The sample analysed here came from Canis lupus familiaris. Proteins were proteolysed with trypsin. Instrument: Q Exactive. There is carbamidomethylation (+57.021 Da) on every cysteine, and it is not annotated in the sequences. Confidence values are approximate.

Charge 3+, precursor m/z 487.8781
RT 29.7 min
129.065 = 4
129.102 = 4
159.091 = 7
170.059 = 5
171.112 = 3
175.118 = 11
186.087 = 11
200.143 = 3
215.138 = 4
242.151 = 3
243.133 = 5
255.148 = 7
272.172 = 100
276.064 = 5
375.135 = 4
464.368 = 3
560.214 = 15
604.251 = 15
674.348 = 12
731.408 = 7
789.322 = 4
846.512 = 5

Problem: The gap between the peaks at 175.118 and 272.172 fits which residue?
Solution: Measured gap 97.054 versus residue mass 97.053: a match to proline (P).

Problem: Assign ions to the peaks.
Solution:
- 175.12: y(1)
- 272.17: y(2)
- 604.25: y(5)
- 789.32: y(7)
- 276.06: b(2)
- 375.14: b(3)
- 560.21: b(6)
- 255.15: y(2)-NH3
- 129.07: int(GA)
- 171.11: int(LG)
- 186.09: int(GQ)
- 242.15: int(GAL)

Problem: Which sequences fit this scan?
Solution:
1. CDVGGALGQGCDPR [99%]

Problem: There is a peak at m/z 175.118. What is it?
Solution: The peak at m/z 175.118 belongs to y(1), i.e. the last residue (R), charge 1+.

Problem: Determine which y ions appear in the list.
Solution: y1, y2, y5 and y7.

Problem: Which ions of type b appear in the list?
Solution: b2, b3 and b6.

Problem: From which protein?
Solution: Laminin subunit alpha-5 (LAMA5, A0A8C0Z4K3), residues 666 to 679; number of other genes with the same peptide: 2.